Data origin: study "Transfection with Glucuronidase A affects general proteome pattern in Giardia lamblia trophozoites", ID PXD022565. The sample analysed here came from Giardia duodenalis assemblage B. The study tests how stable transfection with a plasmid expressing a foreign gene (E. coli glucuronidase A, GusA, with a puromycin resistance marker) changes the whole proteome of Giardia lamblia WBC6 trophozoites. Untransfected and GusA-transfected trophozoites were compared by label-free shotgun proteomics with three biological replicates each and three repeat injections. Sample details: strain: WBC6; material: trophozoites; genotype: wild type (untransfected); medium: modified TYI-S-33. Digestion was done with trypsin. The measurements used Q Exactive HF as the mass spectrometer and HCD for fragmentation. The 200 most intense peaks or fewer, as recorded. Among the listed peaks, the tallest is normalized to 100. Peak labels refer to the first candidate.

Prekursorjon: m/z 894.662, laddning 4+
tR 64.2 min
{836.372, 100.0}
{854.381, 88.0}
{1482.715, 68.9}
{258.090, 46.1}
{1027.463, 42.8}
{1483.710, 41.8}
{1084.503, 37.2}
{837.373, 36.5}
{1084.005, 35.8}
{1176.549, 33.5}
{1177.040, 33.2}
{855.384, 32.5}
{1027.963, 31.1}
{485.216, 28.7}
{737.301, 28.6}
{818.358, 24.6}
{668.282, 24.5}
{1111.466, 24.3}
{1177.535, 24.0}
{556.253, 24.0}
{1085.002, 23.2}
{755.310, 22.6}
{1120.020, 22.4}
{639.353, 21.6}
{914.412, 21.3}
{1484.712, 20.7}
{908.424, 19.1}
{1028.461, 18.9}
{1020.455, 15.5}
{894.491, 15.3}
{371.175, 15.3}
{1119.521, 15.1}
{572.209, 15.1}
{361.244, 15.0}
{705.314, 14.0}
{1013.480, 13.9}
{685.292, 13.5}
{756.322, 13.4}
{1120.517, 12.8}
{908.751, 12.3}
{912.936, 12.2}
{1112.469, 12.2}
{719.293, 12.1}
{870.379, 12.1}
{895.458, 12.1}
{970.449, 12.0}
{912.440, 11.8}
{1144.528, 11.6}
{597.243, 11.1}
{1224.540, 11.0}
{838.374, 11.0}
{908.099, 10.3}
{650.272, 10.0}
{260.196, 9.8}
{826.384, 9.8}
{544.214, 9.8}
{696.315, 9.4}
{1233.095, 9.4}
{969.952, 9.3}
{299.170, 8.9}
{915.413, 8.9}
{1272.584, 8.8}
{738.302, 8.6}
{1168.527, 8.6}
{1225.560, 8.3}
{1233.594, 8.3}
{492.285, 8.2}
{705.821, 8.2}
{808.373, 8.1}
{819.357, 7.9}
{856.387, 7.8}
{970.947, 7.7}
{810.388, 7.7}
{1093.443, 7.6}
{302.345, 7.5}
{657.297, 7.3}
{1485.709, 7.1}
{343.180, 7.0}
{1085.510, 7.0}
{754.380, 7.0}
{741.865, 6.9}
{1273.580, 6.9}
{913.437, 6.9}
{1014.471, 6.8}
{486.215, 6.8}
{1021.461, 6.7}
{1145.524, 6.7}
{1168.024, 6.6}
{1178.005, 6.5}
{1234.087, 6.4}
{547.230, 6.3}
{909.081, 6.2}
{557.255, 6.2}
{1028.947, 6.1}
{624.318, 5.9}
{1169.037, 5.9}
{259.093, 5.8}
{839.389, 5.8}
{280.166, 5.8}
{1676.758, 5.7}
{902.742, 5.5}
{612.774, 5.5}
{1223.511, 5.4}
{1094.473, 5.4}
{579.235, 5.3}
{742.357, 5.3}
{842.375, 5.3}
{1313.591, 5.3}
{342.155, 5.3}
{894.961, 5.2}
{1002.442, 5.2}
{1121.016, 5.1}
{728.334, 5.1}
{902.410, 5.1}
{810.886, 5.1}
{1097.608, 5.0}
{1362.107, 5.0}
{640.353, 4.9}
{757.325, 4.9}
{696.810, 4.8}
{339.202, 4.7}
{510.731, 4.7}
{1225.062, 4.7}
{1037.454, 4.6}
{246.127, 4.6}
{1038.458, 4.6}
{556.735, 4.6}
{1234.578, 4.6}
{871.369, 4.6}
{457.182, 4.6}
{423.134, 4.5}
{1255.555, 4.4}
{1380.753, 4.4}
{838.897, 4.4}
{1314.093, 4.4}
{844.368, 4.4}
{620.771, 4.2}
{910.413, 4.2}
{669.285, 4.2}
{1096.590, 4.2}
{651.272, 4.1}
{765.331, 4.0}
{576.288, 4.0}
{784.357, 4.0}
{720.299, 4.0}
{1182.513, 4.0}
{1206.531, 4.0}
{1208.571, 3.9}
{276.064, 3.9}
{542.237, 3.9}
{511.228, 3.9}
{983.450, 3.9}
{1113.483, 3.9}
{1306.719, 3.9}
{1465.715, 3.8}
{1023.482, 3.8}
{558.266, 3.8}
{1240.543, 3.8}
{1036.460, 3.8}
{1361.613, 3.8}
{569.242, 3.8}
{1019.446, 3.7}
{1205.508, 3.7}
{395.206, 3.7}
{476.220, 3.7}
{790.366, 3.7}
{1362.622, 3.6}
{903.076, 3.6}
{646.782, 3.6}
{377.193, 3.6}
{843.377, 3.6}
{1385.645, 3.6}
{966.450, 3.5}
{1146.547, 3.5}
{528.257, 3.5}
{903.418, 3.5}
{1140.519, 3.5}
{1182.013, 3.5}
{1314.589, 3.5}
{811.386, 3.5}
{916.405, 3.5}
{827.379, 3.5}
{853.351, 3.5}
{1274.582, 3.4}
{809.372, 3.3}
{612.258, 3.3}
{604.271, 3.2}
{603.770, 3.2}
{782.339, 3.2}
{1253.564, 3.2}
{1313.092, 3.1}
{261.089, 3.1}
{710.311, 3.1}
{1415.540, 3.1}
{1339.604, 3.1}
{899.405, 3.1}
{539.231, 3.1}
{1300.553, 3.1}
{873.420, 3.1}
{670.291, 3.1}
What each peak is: 260.196: y2 +IK, 361.244: y3 +T, 492.285: y4 +M, 639.353: y5 +F, 754.380: y6 +D, 914.412: y7 +C[Carbamidomethyl], 1013.480: y8 +V, 1144.528: y9 +M, 1272.584: y10 +Q, 1385.645: y11 +L, 1482.715: y12 +P, 741.865: y12^2, 810.388: y13^2 +H, 838.897: y14^2 +G, 912.440: y15^2 +F, 969.952: y16^2 +D, 1027.463: y17^2 +D, 1084.005: y18^2 +L, 1119.521: y19^2 +A, 1176.549: y20^2 +N, 1233.095: y21^2 +I, 1313.092: y22^2 +C[Carbamidomethyl], 1361.613: y23^2 +P, 908.099: y23^3, 261.089: b2 +EM, 597.243: b5 +AQH, 668.282: b6 +A, 755.310: b7 +S, 854.381: b8 +V, 476.220: b9^2 +P, 1111.466: b10 +C[Carbamidomethyl], 1224.540: b11 +I, 612.774: b11^2, 705.314: b13^2 +NA, 1255.555: y10-NH3, 1465.715: y12-NH3, 1168.024: y20-NH3^2, 579.235: b5-H2O, 650.272: b6-H2O, 737.301: b7-H2O, 836.372: b8-H2O, 1093.443: b10-H2O, 547.230: b10-H2O^2, 1206.531: b11-H2O, 603.770: b11-H2O^2, 604.271: b11-NH3^2, 696.315: b13-H2O^2, 826.384: a8, 258.090: internal-PC[Carbamidomethyl], 276.064: internal-C[Carbamidomethyl]D, 299.170: internal-INA, 339.202: internal-PLQ, 342.155: internal-FGH, 371.175: internal-PC[Carbamidomethyl]I, 395.206: internal-HASV, 423.134: internal-C[Carbamidomethyl]DF, 457.182: internal-DFGH, 485.216: internal-PC[Carbamidomethyl]IN, 556.253: internal-PC[Carbamidomethyl]INA, 259.093: internal-PC[Carbamidomethyl]+i, 486.215: internal-PC[Carbamidomethyl]IN+i, 557.255: internal-PC[Carbamidomethyl]INA+i, 640.353: y5+i, 651.272: b6-H2O+i, 669.285: b6+i, 670.291: b6+2i, 696.810: b13-H2O^2+i, 705.821: b13^2+i, 738.302: b7-H2O+i, 810.886: y13^2+i, 811.386: y13^2+2i, 837.373: b8-H2O+i, 838.374: b8-H2O+2i, 855.384: b8+i, 856.387: b8+2i, 912.936: y15^2+i, 913.437: y15^2+2i, 915.413: y7+i, 970.449: y16^2+i, 970.947: y16^2+2i, 1027.963: y17^2+i, 1028.461: y17^2+2i, 1084.503: y18^2+i, 1085.002: y18^2+2i, 1085.510: y18^2+3i, 1112.469: b10+i, 1120.020: y19^2+i, 1120.517: y19^2+2i, 1121.016: y19^2+3i, 1145.524: y9+i, 1168.527: y20-NH3^2+i, 1169.037: y20-NH3^2+2i, 1177.040: y20^2+i, 1177.535: y20^2+2i, 1233.594: y21^2+i, 1234.087: y21^2+2i, 1234.578: y21^2+3i, 1273.580: y10+i, 1274.582: y10+2i, 1313.591: y22^2+i, 1314.093: y22^2+2i, 1314.589: y22^2+3i, 1362.107: y23^2+i, 1483.710: y12+i, 1484.712: y12+2i, 1485.709: y12+3i
Putative IDs:
  EMAQHASVPC[Carbamidomethyl]INALDDFGHPLQMVC[Carbamidomethyl]DFMTIK (99%)
Calculated mass: 3574.6176 Da
Intensity explained: 73%
Cleavages seen: 26 of 30
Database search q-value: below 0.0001
Protein match: ornithine carbamoyltransferase (QR46_4600, A0A132NMX2)
Neutral mass: 3574.619 Da
Residues whose order the peaks leave open: E1-M2, A3-H5, I30-K31